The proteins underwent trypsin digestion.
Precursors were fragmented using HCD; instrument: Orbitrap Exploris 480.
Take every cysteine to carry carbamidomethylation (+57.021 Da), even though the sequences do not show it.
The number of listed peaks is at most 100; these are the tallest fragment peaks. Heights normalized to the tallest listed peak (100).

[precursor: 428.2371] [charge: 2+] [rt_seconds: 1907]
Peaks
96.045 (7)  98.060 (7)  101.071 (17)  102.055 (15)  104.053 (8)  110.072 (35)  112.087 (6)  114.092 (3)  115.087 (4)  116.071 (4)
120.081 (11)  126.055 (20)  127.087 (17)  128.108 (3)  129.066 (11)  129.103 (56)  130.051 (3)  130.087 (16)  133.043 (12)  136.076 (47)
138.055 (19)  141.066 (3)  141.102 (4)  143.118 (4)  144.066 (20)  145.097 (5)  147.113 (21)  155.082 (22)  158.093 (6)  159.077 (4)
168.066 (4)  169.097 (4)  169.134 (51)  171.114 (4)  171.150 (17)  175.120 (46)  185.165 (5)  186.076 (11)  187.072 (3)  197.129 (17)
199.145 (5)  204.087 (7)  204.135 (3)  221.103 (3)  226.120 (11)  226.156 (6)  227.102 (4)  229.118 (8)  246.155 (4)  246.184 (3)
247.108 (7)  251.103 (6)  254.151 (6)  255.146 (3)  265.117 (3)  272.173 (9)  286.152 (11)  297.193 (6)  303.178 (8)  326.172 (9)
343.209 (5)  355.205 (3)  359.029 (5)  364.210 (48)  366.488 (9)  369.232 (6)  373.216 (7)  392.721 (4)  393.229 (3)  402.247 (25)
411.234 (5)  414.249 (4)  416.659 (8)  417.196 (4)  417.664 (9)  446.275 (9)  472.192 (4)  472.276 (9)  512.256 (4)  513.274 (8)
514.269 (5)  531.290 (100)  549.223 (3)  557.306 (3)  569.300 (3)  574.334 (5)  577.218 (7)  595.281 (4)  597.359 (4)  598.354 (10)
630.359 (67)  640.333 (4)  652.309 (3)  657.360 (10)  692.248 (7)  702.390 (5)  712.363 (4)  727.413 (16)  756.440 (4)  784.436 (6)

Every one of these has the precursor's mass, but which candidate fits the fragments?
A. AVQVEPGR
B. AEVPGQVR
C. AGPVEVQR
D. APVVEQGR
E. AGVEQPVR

The answer is C. A count of matched b and y ions gives 5 for A, 4 for B, 11 for C, 4 for D and 6 for E.

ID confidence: very high, 99%
Labelled peaks: a2 = 101.071, immonium E = 102.055, immonium R-NH3 = 112.087, b2 = 129.066, y1-NH3 = 158.093, y1 = 175.120, b3 = 226.120, GPV internal = 254.151, y2-NH3 = 286.152, y2 = 303.178, PVE internal = 326.172, y6-H2O 2+ = 355.205, y6 2+ = 364.210, y7 2+ = 392.721, y3 = 402.247, y4-H2O = 513.274, y4 = 531.290, y5 = 630.359, y6 = 727.413, y7 = 784.436